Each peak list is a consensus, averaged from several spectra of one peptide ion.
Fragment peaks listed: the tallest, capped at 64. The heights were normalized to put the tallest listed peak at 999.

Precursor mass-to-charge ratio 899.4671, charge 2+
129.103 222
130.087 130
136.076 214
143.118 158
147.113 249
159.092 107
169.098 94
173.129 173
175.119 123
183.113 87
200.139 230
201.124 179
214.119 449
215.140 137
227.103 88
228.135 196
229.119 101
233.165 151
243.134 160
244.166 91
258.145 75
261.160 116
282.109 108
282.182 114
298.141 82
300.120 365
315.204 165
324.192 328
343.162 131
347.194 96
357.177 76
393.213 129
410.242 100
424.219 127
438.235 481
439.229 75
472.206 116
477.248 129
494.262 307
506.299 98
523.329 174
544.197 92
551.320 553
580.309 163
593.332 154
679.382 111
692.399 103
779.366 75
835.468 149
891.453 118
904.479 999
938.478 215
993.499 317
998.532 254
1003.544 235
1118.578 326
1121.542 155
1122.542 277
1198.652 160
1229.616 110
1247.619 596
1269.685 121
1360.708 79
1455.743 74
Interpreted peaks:
| m/z | ion |
|---|---|
| 129.10 | y1-H2O |
| 130.09 | y1-NH3 |
| 147.11 | y1 |
| 200.14 | int(NI-CO) |
| 214.12 | int(VN) |
| 215.14 | int(IE-CO) |
| 228.14 | int(NI) |
| 243.13 | int(IE) |
| 258.15 | y2-H2O |
| 324.19 | b3 |
| 347.19 | y3 |
| 357.18 | int(NIE) |
| 410.24 | a4 |
| 438.24 | b4 |
| 472.21 | int(NIED) |
| 494.26 | y4 |
| 523.33 | a5 |
| 551.32 | b5 |
| 593.33 | y5 |
| 692.40 | y6 |
| 904.48 | y8 |
| 1003.54 | y9 |
| 1118.58 | y10 |
| 1229.62 | y11-H2O |
| 1247.62 | y11 |
| 1360.71 | y12 |
Sequence: E[-18.0106]IVNIEDVPDVVFAEK
Est. probability: 99%
PTMs: cyclisation to pyroglutamate on E1 | Molecular formula: C82H128N18O27 | Share of listed intensity explained: 55% | Protein match: PTS system glucose-specific EIIA component (crr, P69783) | Location: 30-45 | Species: Escherichia coli | Order taken from the database: E1-V3, P9-D10, A14-E15

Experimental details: Source species: Escherichia coli. Frag. method: HCD.